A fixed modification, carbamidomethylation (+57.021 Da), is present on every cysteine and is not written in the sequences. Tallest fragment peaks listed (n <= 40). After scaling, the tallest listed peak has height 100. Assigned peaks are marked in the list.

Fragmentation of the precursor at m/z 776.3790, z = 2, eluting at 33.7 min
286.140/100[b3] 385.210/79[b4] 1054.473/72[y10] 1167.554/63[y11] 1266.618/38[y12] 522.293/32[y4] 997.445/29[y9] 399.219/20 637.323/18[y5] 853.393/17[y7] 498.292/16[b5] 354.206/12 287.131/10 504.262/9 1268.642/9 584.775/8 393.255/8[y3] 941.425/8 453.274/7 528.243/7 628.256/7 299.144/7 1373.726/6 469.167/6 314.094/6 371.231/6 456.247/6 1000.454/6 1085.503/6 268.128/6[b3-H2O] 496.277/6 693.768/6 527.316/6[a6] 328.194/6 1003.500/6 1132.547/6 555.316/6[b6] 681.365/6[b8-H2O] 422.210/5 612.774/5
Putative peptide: DAVVLGGSTDN(deam)EFVK, 99%
Mods: deamidation on N11; Elemental formula: C67H106N16O26; Calculated mass: 1550.7464 Da; Share of listed intensity explained: 72%; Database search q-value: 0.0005; Protein's organism: Brucella abortus; Neutral mass: 1550.743 Da; Order not shown by the fragments: D1-V3, G7-S8, T9-D10, F13-K15

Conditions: The analysed material came from Brucella abortus. Experimental condition: material: cell lysate; extract: Strep-tag affinity pull-down of MpcA (MagStrep XT beads). Proteins were digested with trypsin. Acquisition instrument: timsTOF Pro.